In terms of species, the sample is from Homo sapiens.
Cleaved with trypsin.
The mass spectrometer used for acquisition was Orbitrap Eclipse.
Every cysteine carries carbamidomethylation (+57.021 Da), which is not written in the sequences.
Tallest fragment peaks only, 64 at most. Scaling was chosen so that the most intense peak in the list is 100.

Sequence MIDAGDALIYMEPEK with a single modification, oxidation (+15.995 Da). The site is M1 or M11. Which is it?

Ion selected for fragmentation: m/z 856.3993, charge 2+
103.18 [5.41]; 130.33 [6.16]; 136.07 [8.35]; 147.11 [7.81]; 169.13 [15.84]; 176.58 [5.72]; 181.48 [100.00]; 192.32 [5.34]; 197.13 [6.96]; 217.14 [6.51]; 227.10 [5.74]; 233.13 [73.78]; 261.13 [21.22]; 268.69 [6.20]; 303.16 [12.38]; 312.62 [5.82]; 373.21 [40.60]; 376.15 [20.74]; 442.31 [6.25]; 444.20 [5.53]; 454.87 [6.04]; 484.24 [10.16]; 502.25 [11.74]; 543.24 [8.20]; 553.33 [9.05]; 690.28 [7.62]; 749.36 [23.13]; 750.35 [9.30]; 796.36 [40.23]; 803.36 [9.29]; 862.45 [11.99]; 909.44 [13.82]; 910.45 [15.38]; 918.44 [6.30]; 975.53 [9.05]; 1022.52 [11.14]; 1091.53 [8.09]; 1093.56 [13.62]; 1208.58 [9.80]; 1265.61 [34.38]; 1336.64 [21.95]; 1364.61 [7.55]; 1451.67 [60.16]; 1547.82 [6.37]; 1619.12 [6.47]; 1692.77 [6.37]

Localization to M1 is in line with y6 at 796.36, y11 at 1265.61 and y13 at 1451.67; localization to M11 is not. The modified site is M1, giving M[+15.9949]IDAGDALIYMEPEK.

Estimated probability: 99%
Marked peaks:
147.11  y1 +K
373.21  y3 +PE
502.25  y4 +E
796.36  y6 +YM
909.44  y7 +I
1022.52  y8 +L
1093.56  y9 +A
1208.58  y10 +D
1265.61  y11 +G
1336.64  y12 +A
1451.67  y13 +D
261.13  b2 +M[+15.9949]I
376.15  b3 +D
690.28  b7
803.36  b8 +L
484.24  y4-H2O
233.13  a2
227.10  int. EP
136.07  immonium Y
910.45  y7 13C